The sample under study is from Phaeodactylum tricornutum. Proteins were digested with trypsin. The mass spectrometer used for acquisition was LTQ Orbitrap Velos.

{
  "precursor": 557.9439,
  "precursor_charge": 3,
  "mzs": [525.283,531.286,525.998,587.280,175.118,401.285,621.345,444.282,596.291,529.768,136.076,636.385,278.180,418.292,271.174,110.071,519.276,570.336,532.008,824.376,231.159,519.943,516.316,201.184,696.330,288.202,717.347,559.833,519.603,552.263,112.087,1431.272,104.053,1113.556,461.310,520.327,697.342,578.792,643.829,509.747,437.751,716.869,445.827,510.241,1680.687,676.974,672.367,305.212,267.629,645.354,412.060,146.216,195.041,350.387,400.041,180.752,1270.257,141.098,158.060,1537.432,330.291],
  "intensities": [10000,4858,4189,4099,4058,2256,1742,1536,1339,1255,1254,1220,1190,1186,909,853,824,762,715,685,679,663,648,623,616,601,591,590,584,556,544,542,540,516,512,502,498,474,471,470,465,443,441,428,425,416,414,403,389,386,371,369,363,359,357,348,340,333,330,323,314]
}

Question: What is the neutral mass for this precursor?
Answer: Subtract 1.00728 from the m/z and multiply the result by 3: 1670.810 Da.

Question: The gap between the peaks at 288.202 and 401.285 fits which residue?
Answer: Gap 113.083: leucine or isoleucine (L/I), residue mass 113.084.

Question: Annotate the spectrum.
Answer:
| m/z | ion |
|---|---|
| 525.283 | prec-H3PO4+++ |
| 587.280 | b8-H3PO4++ |
| 175.118 | y1 |
| 401.285 | y3 |
| 529.768 | b7-H3PO4++ |
| 271.174 | y2-NH3 |
| 231.159 | b1++ |
| 516.316 | y4 |
| 288.202 | y2 |
| 552.263 | prec-NH3+++ |
| 112.087 | R-NH3 immonium |
| 104.053 | M immonium |
| 461.310 | b1 |
| 643.829 | b9-H3PO4++ |
| 305.212 | cleaved tag |

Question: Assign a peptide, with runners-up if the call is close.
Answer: [+304.2054]-RPMANS[+79.9663]DDLLR
Probability correct: 99%